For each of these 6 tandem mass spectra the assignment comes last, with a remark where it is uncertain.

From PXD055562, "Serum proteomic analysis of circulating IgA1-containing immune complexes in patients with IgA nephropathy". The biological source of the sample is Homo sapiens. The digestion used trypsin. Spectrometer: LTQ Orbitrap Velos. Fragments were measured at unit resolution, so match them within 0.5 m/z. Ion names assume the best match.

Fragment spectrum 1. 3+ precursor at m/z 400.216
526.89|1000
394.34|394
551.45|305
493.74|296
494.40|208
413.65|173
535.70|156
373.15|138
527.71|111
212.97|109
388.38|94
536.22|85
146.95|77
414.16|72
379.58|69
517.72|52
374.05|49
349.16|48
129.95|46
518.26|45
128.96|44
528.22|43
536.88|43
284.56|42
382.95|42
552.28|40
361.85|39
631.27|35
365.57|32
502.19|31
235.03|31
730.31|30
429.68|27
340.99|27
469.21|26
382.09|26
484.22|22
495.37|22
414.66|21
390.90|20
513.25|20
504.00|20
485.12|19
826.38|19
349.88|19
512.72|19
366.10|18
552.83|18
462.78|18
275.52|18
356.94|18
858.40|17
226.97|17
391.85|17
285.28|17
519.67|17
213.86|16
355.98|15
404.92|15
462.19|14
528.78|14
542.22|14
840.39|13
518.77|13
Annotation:
ion	m/z
b9++	526.89
p-H2O+++	394.34
b7++	413.65
y3	373.15
y3 iso1	374.05
b6++	349.16
y5	631.27
y4	502.19
b2	235.03
y4-H2O	484.22
Match: SFVAYEELIK (55%); or anything else (45%)
Observed mass: 1197.626 Da

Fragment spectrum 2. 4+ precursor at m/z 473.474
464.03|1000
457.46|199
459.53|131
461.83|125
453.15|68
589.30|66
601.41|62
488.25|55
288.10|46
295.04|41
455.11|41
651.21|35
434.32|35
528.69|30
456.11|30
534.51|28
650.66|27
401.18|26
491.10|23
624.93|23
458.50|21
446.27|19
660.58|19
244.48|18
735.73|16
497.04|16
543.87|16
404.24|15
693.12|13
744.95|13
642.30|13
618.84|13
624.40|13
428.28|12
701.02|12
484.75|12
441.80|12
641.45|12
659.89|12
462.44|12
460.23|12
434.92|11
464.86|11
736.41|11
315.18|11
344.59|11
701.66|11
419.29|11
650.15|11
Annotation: none made
Match: unassigned
Observed mass: 1889.867 Da

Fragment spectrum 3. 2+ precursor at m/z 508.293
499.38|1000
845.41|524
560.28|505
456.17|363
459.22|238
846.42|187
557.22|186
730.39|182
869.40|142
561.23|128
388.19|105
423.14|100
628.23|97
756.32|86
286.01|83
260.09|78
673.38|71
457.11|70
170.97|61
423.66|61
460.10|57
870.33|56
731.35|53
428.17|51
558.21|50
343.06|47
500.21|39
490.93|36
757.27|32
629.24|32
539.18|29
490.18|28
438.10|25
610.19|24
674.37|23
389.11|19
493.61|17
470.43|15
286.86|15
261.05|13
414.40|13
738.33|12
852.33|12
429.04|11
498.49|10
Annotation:
ion	m/z
p-H2O++	499.38
b7	869.40
y3	388.19
b5	628.23
b6	756.32
y2	260.09
b7 iso1	870.33
b4	500.21
b6 iso1	757.27
b5 iso1	629.24
b5-H2O	610.19
y3 iso1	389.11
b6-H2O	738.33
Match: EQELQKLK (75%); or QEELKQLK (5%); or anything else (20%)
More than one sequence is compatible with the scan.
Observed mass: 1014.571 Da

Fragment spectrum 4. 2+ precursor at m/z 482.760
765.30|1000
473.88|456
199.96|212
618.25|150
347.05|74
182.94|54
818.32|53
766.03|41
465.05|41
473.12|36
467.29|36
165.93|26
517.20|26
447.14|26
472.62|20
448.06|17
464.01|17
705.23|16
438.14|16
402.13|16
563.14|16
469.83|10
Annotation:
ion	m/z
p-H2O++	473.88
a2	199.96
b5	618.25
y3	347.05
b7	818.32
b6	705.23
Match: LNQFDSIK (30%); or AKM[Oxidation]SAELAK (10%); or anything else (60%)
More than one sequence is compatible with the scan.
Observed mass: 963.505 Da

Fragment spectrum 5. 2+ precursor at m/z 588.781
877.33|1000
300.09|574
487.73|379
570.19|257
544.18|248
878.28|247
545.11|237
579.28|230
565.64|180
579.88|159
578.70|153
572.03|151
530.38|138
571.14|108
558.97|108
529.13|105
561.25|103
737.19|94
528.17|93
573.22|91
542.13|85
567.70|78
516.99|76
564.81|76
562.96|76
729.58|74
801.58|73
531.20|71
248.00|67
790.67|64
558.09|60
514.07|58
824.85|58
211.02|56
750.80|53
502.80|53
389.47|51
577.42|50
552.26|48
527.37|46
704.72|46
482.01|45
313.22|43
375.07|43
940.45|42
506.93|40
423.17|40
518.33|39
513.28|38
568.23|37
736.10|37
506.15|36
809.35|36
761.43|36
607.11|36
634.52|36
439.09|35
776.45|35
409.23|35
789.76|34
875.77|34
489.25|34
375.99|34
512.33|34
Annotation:
ion	m/z
b5-NH3	544.18
p-H2O++	579.88
b5	561.25
Match: NFADLEKNPE (60%); or anything else (40%)
Observed mass: 1175.547 Da

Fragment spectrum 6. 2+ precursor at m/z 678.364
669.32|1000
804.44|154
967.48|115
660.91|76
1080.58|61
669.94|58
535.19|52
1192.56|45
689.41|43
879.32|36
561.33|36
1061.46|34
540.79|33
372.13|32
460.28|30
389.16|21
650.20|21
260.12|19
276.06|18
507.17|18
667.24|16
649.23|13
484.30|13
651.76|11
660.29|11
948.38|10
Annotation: none made
Match: no reliable match
Observed mass: 1354.713 Da